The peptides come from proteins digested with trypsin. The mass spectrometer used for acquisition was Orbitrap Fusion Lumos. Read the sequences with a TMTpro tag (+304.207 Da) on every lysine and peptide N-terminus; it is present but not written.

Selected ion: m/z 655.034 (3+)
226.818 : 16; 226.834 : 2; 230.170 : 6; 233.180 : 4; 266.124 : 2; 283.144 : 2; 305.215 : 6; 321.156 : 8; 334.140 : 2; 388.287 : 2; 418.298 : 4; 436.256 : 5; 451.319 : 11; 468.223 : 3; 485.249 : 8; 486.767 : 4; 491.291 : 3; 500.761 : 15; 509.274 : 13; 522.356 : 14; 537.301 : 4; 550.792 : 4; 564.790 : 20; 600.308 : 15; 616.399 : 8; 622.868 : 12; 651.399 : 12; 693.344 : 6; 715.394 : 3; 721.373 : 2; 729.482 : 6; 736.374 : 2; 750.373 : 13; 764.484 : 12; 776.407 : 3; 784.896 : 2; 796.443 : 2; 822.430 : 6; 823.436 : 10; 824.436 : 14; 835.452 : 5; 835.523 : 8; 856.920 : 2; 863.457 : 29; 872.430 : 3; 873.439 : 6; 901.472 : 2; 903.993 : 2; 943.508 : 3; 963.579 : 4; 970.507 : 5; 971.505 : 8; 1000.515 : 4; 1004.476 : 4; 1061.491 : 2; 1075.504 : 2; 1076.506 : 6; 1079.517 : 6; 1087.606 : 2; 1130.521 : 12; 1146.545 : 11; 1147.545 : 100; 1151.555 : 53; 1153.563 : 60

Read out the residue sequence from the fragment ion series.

For precursor m/z 655.034 and charge 3+: neutral mass 1962.080 Da.

From the C-terminus, the y series, with water plus one proton (19.018) as its origin:
y1 451.319: +432.301 = K(+304.21)
y2 522.356: +71.037 = A
y3 651.399: +129.043 = E
y4 764.484: +113.085 = L/I
y5 835.523: +71.039 = A
y6 963.579: +128.056 = Q
Between the last y ion and the whole peptide (MH+): 999.51 = an unassigned stretch

b series (read from the N-terminus; start 1.007, a proton):
b1 491.291: +490.284 = W with the terminal +304.21
b3 693.344: +202.053 = a gap that fits D + S (order open)
b4 750.373: +57.029 = G
b5 863.457: +113.084 = L/I
b6 1000.515: +137.058 = H

Combined: W[202.053]GLHQALEAK. These steps give only the mass of each gap. Any L could be I.

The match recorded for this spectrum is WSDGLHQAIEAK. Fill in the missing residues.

Gap 202.053 -> SD (202.059)
Peptide mass: 1962.082 Da (calculated).

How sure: very strong
Peak annotations: 451.32 = y1 | 522.36 = y2 | 651.40 = y3 | 764.48 = y4 | 835.52 = y5 | 963.58 = y6 | 491.29 = b1 | 693.34 = b3 | 750.37 = b4 | 863.46 = b5 | 1000.52 = b6 | 500.76 = b6++ | 564.79 = b7++ | 600.31 = b8++ | 721.37 = b10++ | 305.22 = cleaved tag